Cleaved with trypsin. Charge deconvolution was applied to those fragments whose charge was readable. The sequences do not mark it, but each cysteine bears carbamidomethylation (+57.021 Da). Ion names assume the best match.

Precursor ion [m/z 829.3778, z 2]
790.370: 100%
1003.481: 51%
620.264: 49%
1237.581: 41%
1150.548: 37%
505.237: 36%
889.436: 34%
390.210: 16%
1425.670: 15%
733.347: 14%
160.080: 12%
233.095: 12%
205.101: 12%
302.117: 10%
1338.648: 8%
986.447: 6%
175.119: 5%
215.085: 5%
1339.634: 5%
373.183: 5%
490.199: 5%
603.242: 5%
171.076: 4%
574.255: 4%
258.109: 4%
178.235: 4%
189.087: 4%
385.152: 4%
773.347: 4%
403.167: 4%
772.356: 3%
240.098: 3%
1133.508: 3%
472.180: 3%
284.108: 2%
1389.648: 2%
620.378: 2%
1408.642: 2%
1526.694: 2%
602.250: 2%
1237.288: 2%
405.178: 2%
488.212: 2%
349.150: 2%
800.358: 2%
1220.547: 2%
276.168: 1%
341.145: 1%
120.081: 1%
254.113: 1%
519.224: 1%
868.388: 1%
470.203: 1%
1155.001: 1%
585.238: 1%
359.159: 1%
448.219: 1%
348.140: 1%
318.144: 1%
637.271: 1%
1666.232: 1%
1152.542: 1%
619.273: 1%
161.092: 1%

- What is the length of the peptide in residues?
  Number of residues: 15.

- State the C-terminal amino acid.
  R (arginine).

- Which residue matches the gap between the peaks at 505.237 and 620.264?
  The gap amounts to 115.027; the matching residue is asparagine (N) with deamidation at residue mass 115.027.

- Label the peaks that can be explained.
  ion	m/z
y1	175.119
y2	276.168
y3	390.210
y4	505.237
y5	620.264
y6	733.347
y7	790.370
y8	889.436
y9	1003.481
y10	1150.548
y11	1237.581
y13	1425.670
b2	233.095
b8	868.388
y3-17	373.183
y4-17	488.212
y5-18	602.250
y5-17	603.242
y7-18	772.356
y7-17	773.347
y9-17	986.447
y11-17	1220.547
y13-17	1408.642
b2-18	215.085
b3-18	302.117
b4-18	403.167
b5-18	490.199
b6-18	637.271
a2	205.101
internal TS-28	161.092
internal TS-18	171.076
internal TS	189.087
internal SFN	349.150
internal SFNV	448.219
immonium F	120.081

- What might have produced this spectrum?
  MTSTSFNVGLN(deam)DNTR
Conf.: 99%

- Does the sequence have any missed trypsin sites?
  No.

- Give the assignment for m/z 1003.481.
  The annotation at m/z 1003.481 is y9, which stands for the last 9 residues (NVGLNDNTR), charge 1+.